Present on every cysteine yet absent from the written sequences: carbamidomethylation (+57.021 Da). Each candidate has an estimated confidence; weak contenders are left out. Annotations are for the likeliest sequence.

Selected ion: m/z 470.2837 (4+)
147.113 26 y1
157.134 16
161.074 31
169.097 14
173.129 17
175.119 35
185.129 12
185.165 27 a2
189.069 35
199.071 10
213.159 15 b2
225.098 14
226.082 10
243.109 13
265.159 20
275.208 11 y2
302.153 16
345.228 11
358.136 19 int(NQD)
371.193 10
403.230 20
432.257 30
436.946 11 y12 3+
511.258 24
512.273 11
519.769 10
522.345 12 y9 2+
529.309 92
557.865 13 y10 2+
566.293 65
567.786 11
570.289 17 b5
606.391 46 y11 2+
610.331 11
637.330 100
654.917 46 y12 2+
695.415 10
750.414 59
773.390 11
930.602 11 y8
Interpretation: IVNQDPPALSDKLVIKK (prob. 99%)
Calculated mass: 1877.0986 Da
Error: +3.8 ppm
Matched intensity: 26%
Bond coverage: 8 of 16
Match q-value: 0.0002
Precursor neutral mass: 1877.106 Da
Order not shown by the fragments: I1-V2, N3-D5, S10-I15

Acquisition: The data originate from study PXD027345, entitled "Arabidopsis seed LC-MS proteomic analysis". The sample was prepared from Arabidopsis thaliana. Sample details: strain: Columbia-0; material: germinating seeds; genotype: wild type; extract: total protein, chloroform/methanol precipitation, tryptic digest. The proteins were cleaved with trypsin. Recorded with HCD fragmentation (instrument: Q Exactive HF).